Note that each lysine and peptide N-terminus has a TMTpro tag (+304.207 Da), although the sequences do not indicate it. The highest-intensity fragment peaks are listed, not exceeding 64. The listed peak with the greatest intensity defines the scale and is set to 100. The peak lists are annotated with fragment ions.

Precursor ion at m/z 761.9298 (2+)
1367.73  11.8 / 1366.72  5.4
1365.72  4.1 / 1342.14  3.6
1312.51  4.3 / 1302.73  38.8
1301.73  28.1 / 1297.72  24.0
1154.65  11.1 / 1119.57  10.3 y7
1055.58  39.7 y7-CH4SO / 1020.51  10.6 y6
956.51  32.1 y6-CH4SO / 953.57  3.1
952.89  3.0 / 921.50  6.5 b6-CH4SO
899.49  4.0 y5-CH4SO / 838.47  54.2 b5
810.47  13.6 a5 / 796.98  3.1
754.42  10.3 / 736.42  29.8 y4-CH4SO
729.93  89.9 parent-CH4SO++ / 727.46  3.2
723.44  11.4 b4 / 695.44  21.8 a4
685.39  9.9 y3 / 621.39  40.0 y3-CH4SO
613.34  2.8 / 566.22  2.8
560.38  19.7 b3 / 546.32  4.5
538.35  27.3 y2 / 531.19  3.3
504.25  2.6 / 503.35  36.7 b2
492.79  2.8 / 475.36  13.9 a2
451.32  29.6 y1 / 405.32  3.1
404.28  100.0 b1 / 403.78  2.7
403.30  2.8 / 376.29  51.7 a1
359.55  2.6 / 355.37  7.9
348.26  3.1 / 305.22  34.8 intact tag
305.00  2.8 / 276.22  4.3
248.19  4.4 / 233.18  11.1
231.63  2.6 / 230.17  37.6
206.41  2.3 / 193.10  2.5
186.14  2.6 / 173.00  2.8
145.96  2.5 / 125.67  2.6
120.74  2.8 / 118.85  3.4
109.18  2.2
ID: VVGYDM(+15.99)SK
Estimated probability: 0.99
Modified residues: oxidation on M6
Formula: C55[13C]14H113N11[15N]4O20S
Calculated monoisotopic mass: 1521.8358 Da
Precursor error: +6.1 ppm
Matched intensity: 71%
Bonds covered: 7 of 7
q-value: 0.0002
Protein: Sterol carrier protein 2 (Scp2, P32020)
Protein positions: 275-282
Measured neutral mass: 1521.845 Da
Residues whose order the peaks leave open: none

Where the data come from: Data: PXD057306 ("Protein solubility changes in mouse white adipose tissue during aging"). Derived from Mus musculus. Recorded for this sample: run type: fraction series; material: white adipose tissue; fraction: basic pH reverse phase fraction 34. The proteins underwent trypsin digestion. The spectra come from Q Exactive HF, and fragmentation was by HCD.